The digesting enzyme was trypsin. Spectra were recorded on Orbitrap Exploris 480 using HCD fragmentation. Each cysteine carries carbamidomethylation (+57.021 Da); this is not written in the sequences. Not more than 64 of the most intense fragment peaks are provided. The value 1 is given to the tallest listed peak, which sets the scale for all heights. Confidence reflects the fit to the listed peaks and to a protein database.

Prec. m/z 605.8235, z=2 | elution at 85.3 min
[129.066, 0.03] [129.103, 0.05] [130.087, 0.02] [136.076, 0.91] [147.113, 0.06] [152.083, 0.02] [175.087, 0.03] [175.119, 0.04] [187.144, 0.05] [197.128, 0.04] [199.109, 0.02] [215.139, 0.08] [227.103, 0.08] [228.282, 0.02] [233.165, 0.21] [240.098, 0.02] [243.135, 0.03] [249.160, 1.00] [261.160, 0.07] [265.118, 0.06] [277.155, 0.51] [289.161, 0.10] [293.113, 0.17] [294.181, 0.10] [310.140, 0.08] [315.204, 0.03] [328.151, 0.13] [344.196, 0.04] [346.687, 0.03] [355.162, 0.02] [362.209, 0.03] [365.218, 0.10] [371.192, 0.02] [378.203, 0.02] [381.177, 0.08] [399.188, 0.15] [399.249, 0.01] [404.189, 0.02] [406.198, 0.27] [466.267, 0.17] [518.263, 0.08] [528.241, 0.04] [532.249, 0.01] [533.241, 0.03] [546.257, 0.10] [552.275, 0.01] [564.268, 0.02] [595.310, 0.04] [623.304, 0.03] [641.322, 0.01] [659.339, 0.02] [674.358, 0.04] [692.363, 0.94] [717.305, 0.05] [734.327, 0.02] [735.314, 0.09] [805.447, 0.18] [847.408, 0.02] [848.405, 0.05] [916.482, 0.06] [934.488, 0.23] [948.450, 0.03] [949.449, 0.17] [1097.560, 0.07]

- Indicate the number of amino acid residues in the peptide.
  It contains 10 residues.

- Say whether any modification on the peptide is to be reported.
  No modification to report.

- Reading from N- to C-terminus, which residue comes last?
  Lysine [K].

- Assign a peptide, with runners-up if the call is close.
  LYEIPETAFK (99%)

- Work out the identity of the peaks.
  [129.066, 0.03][unknown] [129.103, 0.05][y1-H2O] [130.087, 0.02][y1-NH3] [136.076, 0.91][imm. Y] [147.113, 0.06][y1] [152.083, 0.02][unknown] [175.087, 0.03][unknown] [175.119, 0.04][unknown] [187.144, 0.05][unknown] [197.128, 0.04][unknown] [199.109, 0.02][PE-CO internal] [215.139, 0.08][EI-CO internal] [227.103, 0.08][PE internal] [228.282, 0.02][unknown] [233.165, 0.21][unknown] [240.098, 0.02][unknown] [243.135, 0.03][EI internal] [249.160, 1.00][a2] [261.160, 0.07][unknown] [265.118, 0.06][YE-CO internal] [277.155, 0.51][b2] [289.161, 0.10][unknown] [293.113, 0.17][YE internal] [294.181, 0.10][y2] [310.140, 0.08][PET-H2O internal] [315.204, 0.03][unknown] [328.151, 0.13][PET internal] [344.196, 0.04][unknown] [346.687, 0.03][y6++] [355.162, 0.02][unknown] [362.209, 0.03][unknown] [365.218, 0.10][y3] [371.192, 0.02][unknown] [378.203, 0.02][a3] [381.177, 0.08][unknown] [399.188, 0.15][PETA internal] [399.249, 0.01][unknown] [404.189, 0.02][unknown] [406.198, 0.27][b3] [466.267, 0.17][y4] [518.263, 0.08][unknown] [528.241, 0.04][unknown] [532.249, 0.01][unknown] [533.241, 0.03][unknown] [546.257, 0.10][PETAF internal] [552.275, 0.01][unknown] [564.268, 0.02][unknown] [595.310, 0.04][y5] [623.304, 0.03][unknown] [641.322, 0.01][unknown] [659.339, 0.02][unknown] [674.358, 0.04][y6-H2O] [692.363, 0.94][y6] [717.305, 0.05][unknown] [734.327, 0.02][unknown] [735.314, 0.09][unknown] [805.447, 0.18][y7] [847.408, 0.02][unknown] [848.405, 0.05][unknown] [916.482, 0.06][y8-H2O] [934.488, 0.23][y8] [948.450, 0.03][unknown] [949.449, 0.17][unknown] [1097.560, 0.07][y9]

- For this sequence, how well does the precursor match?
  The theoretical value, m/z 605.8213, yields a relative error of +3.6 ppm.

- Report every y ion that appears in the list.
  y1, y2, y3, y4, y5, y6, y7, y8 and y9.

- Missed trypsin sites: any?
  None.

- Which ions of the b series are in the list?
  b2 and b3.